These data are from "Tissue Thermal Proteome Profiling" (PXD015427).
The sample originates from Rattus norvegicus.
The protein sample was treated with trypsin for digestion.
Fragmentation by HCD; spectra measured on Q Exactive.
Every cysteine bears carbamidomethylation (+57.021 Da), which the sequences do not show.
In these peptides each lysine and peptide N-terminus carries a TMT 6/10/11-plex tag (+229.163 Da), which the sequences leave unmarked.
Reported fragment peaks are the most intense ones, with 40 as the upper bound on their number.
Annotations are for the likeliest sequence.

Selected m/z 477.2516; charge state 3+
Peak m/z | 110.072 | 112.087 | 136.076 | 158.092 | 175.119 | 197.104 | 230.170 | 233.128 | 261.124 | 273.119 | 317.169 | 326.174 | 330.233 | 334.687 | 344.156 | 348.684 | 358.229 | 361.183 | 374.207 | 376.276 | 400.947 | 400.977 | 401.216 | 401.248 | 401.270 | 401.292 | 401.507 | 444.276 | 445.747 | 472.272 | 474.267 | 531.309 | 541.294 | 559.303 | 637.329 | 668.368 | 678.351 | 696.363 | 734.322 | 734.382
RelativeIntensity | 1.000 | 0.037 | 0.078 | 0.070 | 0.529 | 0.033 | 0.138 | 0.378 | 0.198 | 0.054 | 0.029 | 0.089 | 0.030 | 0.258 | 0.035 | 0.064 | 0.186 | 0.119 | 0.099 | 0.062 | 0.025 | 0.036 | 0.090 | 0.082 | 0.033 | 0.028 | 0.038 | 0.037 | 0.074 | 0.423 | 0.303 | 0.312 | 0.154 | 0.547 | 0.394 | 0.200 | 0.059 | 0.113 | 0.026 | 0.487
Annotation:
175.119 y1
361.183 y3
474.267 y4
637.329 y5
734.382 y6
358.229 b1
472.272 b2
559.303 b3
696.363 b4
348.684 b4++
158.092 y1-NH3
273.119 y2-NH3
344.156 y3-NH3
541.294 b3-H2O
678.351 b4-H2O
330.233 a1
444.276 a2
531.309 a3
668.368 a4
233.128 int PY-CO
261.124 int PY
374.207 int PYL
110.072 H immonium
112.087 R-NH3 immonium
136.076 Y immonium
230.170 tag ion
Suggested sequence: QNSHPYLADR (0.99)
Theoretical neutral mass: 1428.7313 Da
Share of listed intensity explained: 87%
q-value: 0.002
Observed mass: 1428.733 Da
Residues whose order the peaks leave open: A8-D9